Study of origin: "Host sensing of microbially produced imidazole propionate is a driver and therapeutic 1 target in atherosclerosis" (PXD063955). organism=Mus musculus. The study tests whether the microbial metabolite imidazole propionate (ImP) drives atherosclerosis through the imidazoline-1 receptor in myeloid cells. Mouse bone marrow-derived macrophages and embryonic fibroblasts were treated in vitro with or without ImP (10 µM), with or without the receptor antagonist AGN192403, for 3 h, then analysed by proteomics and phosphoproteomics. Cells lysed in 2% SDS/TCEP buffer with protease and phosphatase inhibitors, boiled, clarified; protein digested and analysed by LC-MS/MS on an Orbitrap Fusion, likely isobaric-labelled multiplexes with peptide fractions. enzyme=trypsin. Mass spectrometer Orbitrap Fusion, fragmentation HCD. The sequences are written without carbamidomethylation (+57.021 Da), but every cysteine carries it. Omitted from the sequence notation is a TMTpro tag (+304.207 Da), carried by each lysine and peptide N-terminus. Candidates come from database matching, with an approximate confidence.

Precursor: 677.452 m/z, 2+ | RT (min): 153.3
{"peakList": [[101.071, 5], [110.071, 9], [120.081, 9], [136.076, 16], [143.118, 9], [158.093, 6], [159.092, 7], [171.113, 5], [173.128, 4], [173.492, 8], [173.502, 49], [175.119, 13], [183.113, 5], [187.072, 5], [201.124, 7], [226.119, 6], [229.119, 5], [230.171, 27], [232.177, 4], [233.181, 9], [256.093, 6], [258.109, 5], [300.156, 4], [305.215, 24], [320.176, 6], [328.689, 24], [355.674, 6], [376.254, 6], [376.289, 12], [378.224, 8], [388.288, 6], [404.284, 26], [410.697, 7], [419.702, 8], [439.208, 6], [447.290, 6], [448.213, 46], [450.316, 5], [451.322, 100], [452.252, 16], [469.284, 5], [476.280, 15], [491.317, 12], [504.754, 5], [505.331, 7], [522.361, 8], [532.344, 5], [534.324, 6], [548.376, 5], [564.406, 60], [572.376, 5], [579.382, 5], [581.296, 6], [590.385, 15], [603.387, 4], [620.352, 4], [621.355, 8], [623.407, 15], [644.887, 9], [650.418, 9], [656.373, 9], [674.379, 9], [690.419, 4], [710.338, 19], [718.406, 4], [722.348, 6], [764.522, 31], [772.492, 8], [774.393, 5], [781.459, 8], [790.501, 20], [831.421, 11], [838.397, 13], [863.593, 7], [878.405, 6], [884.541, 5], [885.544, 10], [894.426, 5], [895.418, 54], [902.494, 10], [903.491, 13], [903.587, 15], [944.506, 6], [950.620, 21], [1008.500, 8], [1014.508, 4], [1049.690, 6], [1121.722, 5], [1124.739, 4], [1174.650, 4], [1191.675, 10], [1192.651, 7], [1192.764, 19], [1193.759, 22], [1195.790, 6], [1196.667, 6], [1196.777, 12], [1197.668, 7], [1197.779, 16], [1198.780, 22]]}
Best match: VSVSLLK 95%
Chemical formula: C50[13C]14H114N10[15N]4O16; Calculated mass: 1352.8888 Da; Matched intensity: 30%; Bond coverage: 5 of 6; Protein match: Tubulin-specific chaperone D (Tbcd, Q8BYA0); Taxon: Mus musculus; Order not fixed by the main ion series: S4-L5
What each peak is: {"305.215": "tag ion", "376.289": "a1", "404.284": "b1", "451.322": "y1", "491.317": "b2", "564.406": "y2", "572.376": "b3-H2O", "590.385": "b3", "764.522": "y4", "772.492": "b5-H2O", "790.501": "b5", "863.593": "y5", "903.587": "b6", "950.620": "y6"}